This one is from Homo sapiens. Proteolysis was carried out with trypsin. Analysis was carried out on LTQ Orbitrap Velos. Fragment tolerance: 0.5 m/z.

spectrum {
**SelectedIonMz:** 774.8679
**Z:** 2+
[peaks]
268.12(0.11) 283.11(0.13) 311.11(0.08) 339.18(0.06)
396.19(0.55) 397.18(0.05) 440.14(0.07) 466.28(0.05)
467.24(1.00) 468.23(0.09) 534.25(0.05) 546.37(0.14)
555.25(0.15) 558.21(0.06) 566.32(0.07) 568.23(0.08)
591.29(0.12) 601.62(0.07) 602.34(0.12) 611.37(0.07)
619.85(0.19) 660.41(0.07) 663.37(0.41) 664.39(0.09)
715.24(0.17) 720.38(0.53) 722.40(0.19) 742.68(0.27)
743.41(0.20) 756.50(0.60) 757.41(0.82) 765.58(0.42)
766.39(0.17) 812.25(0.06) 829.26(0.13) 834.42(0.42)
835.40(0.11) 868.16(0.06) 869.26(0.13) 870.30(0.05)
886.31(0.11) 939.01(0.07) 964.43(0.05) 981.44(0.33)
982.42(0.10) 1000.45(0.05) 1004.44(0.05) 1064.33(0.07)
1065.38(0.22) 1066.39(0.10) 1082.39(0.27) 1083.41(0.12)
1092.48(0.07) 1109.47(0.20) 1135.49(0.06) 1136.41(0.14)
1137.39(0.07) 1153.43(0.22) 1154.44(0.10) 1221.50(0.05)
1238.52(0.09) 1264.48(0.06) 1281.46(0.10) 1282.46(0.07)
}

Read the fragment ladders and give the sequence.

Precursor m/z 774.8679 at 2+ works out to 1547.721 Da neutral mass.

y ions, from the C-terminus, starting at water plus a proton (19.018):
y? 268.12: +249.10 = an unread stretch
y? 339.18: +71.06 = A
y? 396.19: +57.01 = G
y? 467.24: +71.05 = A
y? 566.32: +99.08 = V
y? 663.37: +97.05 = P
y? 720.38: +57.01 = G
y? 834.42: +114.04 = N
y? 981.44: +147.02 = maybe F, or M(+15.99)
y? 1109.47: +128.03 = K/Q
y? 1238.52: +129.05 = E
From the last y ion to the whole peptide (MH+): 310.21 = a mass that would fit F + Y, or M(+15.99) + Y

Start at 1.007 (a proton) and follow the b series from the N-terminus:
b2 311.11: +310.10 = a mass that would fit F + Y, or M(+15.99) + Y
b3 440.14: +129.03 = E
b4 568.23: +128.09 = K/Q
b5 715.24: +147.01 = maybe F, or M(+15.99)
b6 829.26: +114.02 = N
b7 886.31: +57.05 = G
b9 1082.39: +196.08 = a mass that would fit P + V
b10 1153.43: +71.04 = A
b? 1281.46: +128.03 = a mass that would fit K/Q, or A + G
Gap from the last b ion to MH+ - H2O: 249.26 = an unread stretch

The steps fix (310.10 Da)E(K/Q)(147.01 Da)NGPVAGA(249.10 Da), where a mass stands for residues that they leave open.

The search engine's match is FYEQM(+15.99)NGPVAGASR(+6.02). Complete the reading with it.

The gap of 310.10 is FY, calculated 310.132.
The gap of 147.01 is M(+15.99), calculated 147.035.
The gap of 249.10 is SR(+6.02), calculated 249.153.
Total: 1547.713 Da calculated, 1547.721 Da from the precursor.

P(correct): 99%
Peaks accounted for:
y5	467.24
y4	396.19
y8	720.38
precursor-H2O++	765.58
y9	834.42
y7	663.37
y10	981.44
b9	1082.39
b9-NH3	1065.38
b10	1153.43
y11	1109.47
y12++	619.85
b5	715.24
y11++	555.25
b10-NH3	1136.41
y11-H2O++	546.37
b7-NH3	869.26
a2	283.11
b6	829.26
b9 M+1	1083.41
y9 M+1	835.40
b7	886.31
y2	268.12
b12	1281.46
y10 M+1	982.42
b9-NH3 M+1	1066.39
b10 M+1	1154.44
y12	1238.52
y7 M+1	664.39
y5 M+1	468.23
b4	568.23
b2	311.11
b3	440.14
b9-H2O	1064.33
y11-NH3	1092.48
b10-NH3 M+1	1137.39
b12 M+1	1282.46
y6	566.32
b12-NH3	1264.48
b6-NH3	812.25
y3	339.18
b10-H2O	1135.49
b7-H2O	868.16
y12-NH3	1221.50
y4 M+1	397.18
b7-NH3 M+1	870.30
y10-NH3	964.43